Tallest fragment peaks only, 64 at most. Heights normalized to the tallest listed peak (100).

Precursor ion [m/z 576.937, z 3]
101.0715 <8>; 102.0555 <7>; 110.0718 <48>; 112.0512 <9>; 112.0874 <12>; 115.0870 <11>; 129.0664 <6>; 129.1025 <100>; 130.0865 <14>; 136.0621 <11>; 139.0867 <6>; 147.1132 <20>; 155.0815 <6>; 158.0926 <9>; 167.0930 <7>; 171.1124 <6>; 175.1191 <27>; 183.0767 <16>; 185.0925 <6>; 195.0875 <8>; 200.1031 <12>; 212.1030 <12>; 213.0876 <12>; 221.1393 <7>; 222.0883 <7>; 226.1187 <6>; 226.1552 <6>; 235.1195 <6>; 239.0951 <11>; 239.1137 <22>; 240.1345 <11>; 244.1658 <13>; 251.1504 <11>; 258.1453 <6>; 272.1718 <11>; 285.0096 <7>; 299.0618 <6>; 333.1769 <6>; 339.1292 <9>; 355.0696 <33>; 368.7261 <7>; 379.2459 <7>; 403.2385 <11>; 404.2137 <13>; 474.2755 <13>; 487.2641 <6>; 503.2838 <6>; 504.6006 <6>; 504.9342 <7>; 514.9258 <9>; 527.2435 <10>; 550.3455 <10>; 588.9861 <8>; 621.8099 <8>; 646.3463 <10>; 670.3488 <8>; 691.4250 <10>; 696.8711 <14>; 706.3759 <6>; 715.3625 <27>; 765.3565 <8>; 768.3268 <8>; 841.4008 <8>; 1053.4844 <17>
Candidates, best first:
* AQKLHPDGS(ph)PDVAGEK	0.99
PTMs: phosphorylation on S9
Chemical formula: C70H114N21O28P
Monoisotopic mass: 1727.7880 Da
Cleavages seen: 6 of 15
Protein's organism: Homo sapiens
Ion assignments: [(101.0715, "imm(Q)"), (102.0555, "imm(E)"), (110.0718, "imm(H)"), (129.1025, "y1-H2O"), (130.0865, "y1-NH3"), (147.1132, "y1"), (167.0930, "y3^2"), (183.0767, "b2-NH3"), (200.1031, "b2"), (258.1453, "y2-H2O"), (333.1769, "y3"), (379.2459, "internal KLH"), (404.2137, "y4"), (503.2838, "y5"), (527.2435, "y11-H3PO4^2"), (715.3625, "y7"), (765.3565, "y14^2"), (841.4008, "y9-H3PO4"), (1053.4844, "y11-H3PO4")]

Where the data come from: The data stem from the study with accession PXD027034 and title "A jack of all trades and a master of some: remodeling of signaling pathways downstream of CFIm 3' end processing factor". The sample originates from Homo sapiens. Sample details: material: cultured cells (cell line). Instrument used: Q Exactive HF.